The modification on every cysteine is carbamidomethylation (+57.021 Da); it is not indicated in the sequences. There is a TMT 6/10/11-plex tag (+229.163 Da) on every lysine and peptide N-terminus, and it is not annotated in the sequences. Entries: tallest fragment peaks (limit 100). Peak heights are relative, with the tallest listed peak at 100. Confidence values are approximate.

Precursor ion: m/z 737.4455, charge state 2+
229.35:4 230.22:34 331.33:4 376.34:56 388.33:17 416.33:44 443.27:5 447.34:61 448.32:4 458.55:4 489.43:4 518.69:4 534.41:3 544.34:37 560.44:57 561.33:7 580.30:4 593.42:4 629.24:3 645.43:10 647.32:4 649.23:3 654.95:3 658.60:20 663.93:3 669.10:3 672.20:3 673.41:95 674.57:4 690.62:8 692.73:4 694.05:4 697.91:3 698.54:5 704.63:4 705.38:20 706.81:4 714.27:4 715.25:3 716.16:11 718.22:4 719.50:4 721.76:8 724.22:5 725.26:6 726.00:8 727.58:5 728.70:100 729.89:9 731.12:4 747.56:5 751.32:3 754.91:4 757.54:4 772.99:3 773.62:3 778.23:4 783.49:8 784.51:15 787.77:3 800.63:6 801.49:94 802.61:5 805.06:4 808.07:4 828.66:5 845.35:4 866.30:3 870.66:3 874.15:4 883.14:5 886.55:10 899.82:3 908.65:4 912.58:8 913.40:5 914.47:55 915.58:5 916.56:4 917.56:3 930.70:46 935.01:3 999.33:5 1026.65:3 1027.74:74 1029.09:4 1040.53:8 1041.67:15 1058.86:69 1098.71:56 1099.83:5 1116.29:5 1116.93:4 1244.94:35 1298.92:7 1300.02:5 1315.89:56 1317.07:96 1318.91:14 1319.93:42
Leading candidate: WQEQLLAK - 0.99
Mods: only the fixed ones
Formula: C63[13C]8H114N14[15N]2O17
Monoisotopic mass: 1472.8757 Da
Mass error: +0.5 ppm
Backbone bonds with an ion: 6 of 7
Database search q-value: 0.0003
From protein: Charged multivesicular body protein 6 (PAPYR_4089, A0ABQ8UKF6)
Protein positions: 259-266
Protein's organism: Paratrimastix pyriformis
Stretches of unproven order: Q4-L5
Peak annotations: {"y1": 376.34, "y2": 447.34, "y3": 560.44, "y6": 930.70, "y7": 1058.86, "b1": 416.33, "b2": 544.34, "b3": 673.41, "b5": 914.47, "b6": 1027.74, "b7": 1098.71, "y6-H2O": 912.58, "y7-NH3": 1041.67, "b4-H2O": 783.49, "a1": 388.33, "a3": 645.43, "a5": 886.55, "b4-NH3 or y5-NH3": 784.51, "b4 or y5": 801.49, "precursor-H2O²⁺": 728.70, "y2 M+1": 448.32, "y3 M+1": 561.33, "b3 M+1": 674.57, "y6-H2O M+1": 913.40, "b5 M+1": 915.58, "b7 M+1": 1099.83}

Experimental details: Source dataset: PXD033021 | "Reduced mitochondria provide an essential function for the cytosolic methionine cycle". The biological source of the sample is Paratrimastix pyriformis. Proteolysis: trypsin. Fragment spectra were generated by CID and measured on Orbitrap Fusion. MS2 resolution: low (0.5 m/z tolerance).